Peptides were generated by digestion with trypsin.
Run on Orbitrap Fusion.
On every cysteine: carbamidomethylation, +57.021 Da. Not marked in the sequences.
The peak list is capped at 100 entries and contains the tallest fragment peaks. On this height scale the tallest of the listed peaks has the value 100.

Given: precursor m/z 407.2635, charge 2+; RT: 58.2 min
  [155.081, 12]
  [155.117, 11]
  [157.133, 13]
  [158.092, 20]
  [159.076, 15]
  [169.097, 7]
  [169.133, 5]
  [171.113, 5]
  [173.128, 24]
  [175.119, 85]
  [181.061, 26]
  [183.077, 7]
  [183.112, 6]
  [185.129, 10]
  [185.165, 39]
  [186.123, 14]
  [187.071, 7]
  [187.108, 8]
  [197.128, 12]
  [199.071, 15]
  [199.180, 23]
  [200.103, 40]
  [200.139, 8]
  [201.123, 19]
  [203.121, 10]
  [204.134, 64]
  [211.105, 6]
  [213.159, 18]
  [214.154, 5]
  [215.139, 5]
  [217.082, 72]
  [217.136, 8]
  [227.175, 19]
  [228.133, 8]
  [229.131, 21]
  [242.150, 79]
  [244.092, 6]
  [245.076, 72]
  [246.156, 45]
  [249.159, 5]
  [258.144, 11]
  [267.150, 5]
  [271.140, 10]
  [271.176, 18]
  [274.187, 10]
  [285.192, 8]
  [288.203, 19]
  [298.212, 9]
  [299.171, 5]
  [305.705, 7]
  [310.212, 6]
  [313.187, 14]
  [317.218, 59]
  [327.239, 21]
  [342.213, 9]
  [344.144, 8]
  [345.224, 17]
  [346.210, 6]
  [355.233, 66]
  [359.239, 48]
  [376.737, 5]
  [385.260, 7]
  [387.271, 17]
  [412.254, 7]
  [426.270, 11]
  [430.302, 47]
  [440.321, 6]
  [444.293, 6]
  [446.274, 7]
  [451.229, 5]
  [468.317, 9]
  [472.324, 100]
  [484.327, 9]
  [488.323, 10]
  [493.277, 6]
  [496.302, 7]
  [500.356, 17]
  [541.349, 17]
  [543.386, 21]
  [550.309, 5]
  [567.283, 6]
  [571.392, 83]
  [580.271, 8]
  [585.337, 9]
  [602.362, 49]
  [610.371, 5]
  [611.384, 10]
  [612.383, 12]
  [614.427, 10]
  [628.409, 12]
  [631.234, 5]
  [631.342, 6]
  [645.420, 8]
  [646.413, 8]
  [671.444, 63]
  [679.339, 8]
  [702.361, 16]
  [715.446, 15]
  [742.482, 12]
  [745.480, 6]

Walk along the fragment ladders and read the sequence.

Given a precursor m/z of 407.2635 and a charge of 2+, the neutral mass equals 812.512 Da.

Reading the y ions from the C-terminus, with water plus a proton (19.018) as the start:
y2 204.134: +185.116 = a gap (could be G + K, in either order)
y3 317.218: +113.084 = L/I
y4 430.302: +113.084 = L/I
y5 543.386: +113.084 = L/I
y6 614.427: +71.041 = A
y7 671.444: +57.017 = G
y8 742.482: +71.038 = A
End of the y ladder to MH+: 71.04 = A

The b series is read from the N-terminus and starts from a proton (1.007):
b ion 200.103: +199.096 = a gap (could be A + Q, in either order)
b ion 271.140: +71.037 = A

Together the steps give AAGALLL<gap 185.116>, with each open stretch written as its mass. Each L may be isoleucine.

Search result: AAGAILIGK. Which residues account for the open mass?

- GK: calculated 185.116, observed 185.116
Peptide mass: 812.512 Da (calculated).

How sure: 98%
Labelled peaks: 186.12 [y2-H2O], 187.11 [y2-NH3], 200.10 [b3], 204.13 [y2], 271.14 [b4], 317.22 [y3], 430.30 [y4], 543.39 [y5], 614.43 [y6], 671.44 [y7], 742.48 [y8]
Probably co-isolated: DEVLLAR, charge 2, m/z 408.23; its peaks: 175.12 [y1], 245.08 [b2], 246.16 [y2], 344.14 [b3], 359.24 [y3], 472.32 [y4], 571.39 [y5]